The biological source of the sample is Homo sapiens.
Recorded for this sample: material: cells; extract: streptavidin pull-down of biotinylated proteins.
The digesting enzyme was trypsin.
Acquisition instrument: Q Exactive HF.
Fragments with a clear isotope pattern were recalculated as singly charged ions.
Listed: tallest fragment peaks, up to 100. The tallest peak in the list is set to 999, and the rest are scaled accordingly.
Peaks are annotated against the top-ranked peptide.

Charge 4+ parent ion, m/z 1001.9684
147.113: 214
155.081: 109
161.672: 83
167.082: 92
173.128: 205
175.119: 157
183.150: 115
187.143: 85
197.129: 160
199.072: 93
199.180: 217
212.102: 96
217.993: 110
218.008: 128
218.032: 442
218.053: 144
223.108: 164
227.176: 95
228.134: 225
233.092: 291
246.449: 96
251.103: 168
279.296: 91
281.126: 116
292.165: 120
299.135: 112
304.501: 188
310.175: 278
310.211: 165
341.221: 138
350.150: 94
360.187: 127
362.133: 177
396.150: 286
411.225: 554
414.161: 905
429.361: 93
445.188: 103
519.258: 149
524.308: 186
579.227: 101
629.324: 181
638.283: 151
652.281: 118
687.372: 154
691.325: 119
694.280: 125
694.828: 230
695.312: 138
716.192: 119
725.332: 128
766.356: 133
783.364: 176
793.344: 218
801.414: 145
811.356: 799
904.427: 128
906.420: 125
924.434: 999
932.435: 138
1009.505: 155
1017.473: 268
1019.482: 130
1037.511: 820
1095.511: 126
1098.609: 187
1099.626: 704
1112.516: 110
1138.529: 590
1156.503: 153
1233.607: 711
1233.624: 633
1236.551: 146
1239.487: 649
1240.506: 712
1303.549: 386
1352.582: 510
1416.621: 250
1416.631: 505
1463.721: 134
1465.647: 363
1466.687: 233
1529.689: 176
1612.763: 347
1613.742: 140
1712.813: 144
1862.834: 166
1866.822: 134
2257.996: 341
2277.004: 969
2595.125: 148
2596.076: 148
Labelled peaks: y_1 +K at 147.11 | y_2 +Y at 310.18 | y_3 +T at 411.23 | y_4 +I at 524.31 | y_5 +Y at 687.37 | y_6 +N at 801.41 | y_8 +SE at 1017.47 | y_9 +C[Cysteinyl] at 1239.49 | y_10 +I at 1352.58 | y_11 +L at 1465.65 | y_16 at 1862.83 | y_21^2 at 1138.53 | b_2 +YS at 251.10 | b_10 at 1156.50 | b_11 +F at 1303.55 | b_11^2 at 652.28 | b_12 +L at 1416.63 | y_2-H2O at 292.17 | y_21-H2O at 2258.00 | b_2-H2O at 233.09 | b_3-H2O at 362.13 | b_14-H2O at 1612.76 | b_14-NH3 at 1613.74 | b_15-NH3 at 1712.81 | b_29-NH3^2 at 1529.69 | a_2 at 223.11 | int PGG at 212.10 | int PGGS at 299.14 | int EEH at 396.15 | int PGGSD at 414.16
Peptide candidates: {"YSEPLEEHGNFLITVPGGSDGPSGVLIC[Cysteinyl]SENYITYK": "weak, 40%"}